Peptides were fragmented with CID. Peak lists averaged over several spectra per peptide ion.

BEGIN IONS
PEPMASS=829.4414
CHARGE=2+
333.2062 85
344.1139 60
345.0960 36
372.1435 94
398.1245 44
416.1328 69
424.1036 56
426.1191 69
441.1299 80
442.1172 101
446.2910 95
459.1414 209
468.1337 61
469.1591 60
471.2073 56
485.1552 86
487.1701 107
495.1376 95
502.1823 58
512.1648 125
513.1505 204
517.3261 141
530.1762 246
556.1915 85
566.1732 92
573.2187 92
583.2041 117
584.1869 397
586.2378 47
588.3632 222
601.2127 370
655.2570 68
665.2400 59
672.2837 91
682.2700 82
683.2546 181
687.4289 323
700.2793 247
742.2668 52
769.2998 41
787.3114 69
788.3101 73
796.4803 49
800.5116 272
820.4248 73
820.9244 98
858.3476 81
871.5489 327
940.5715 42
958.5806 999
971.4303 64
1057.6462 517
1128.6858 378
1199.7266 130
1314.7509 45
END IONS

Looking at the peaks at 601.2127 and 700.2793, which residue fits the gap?
Spacing 99.0666 -> valine (V), residue mass 99.0684.

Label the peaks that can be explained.
333.21 y3 | 344.11 b4 | 345.10 int DGGD | 441.13 b5-H2O | 442.12 b5-NH3 | 446.29 y4 | 459.14 b5 | 502.18 a6 | 512.16 b6-H2O | 513.15 b6-NH3 | 517.33 y5 | 530.18 b6 | 573.22 a7 | 583.20 b7-H2O | 584.19 b7-NH3 | 588.36 y6 | 601.21 b7 | 672.28 a8 | 682.27 b8-H2O | 683.25 b8-NH3 | 687.43 y7 | 700.28 b8 | 769.30 b9-H2O | 787.31 b9 | 800.51 y8 | 820.42 prec-H2O^2 | 820.92 prec-NH3^2 | 858.35 b10 | 871.55 y9 | 940.57 y10-H2O | 958.58 y10 | 971.43 b11 | 1057.65 y11 | 1128.69 y12 | 1199.73 y13 | 1314.75 y14

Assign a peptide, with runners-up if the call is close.
NDGGDAAVSAIVAALSVK (confidence 99%)

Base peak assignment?
At m/z 958.5806: y10, corresponding to the last 10 residues (SAIVAALSVK), charge 1+.

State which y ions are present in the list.
y3, y4, y5, y6, y7, y8, y9, y10, y11, y12, y13 and y14.